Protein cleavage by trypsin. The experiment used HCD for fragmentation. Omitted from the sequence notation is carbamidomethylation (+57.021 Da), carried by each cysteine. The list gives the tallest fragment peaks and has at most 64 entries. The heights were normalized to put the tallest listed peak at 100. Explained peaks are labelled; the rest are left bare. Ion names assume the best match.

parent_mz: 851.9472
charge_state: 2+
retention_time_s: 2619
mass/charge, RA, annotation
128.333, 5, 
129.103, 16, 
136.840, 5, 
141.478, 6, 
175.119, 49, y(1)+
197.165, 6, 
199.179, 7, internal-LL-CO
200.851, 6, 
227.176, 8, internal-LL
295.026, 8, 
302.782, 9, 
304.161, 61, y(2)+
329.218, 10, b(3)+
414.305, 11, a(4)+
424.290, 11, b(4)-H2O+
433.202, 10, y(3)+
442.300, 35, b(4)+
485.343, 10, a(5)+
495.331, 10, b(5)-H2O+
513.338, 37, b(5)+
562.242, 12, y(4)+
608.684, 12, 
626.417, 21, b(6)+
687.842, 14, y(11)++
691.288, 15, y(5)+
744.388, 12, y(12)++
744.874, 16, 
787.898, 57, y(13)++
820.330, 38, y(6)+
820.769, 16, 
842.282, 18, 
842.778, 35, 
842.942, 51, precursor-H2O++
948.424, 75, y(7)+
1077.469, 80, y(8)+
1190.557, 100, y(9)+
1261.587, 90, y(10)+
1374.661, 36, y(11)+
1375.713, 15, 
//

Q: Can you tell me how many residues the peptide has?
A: Residues: 14.

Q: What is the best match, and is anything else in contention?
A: KSLLALEKEEEEER
Confidence: very high, 99%
Other candidates: none close

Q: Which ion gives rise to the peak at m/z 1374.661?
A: m/z 1374.661 corresponds to y(11)+, i.e. the last 11 residues (LALEKEEEEER), charge 1+.

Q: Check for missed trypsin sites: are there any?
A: Yes; the enzyme missed 2, after K1 and K8.